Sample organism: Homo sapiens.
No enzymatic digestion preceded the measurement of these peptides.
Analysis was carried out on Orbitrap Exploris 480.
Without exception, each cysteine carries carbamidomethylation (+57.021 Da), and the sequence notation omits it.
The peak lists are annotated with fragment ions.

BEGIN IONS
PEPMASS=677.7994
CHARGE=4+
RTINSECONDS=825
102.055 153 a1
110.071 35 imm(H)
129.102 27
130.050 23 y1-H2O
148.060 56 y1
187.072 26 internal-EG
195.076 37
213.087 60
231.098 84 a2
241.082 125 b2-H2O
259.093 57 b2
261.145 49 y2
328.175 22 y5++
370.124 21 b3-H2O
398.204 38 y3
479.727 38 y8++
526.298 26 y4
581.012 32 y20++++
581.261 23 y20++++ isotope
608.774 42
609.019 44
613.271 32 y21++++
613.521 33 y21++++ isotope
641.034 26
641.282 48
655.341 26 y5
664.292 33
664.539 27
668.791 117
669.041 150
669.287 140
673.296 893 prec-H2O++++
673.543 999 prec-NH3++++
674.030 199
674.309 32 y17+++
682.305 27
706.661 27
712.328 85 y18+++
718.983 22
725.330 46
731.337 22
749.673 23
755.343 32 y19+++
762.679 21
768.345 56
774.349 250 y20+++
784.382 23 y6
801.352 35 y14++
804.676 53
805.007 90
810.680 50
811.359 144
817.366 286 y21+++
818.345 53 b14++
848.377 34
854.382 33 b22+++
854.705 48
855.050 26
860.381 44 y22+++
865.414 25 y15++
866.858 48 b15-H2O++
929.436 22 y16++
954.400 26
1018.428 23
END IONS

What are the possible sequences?
1) EEEGENYQKGERGEDSSEEKHLE, 0.99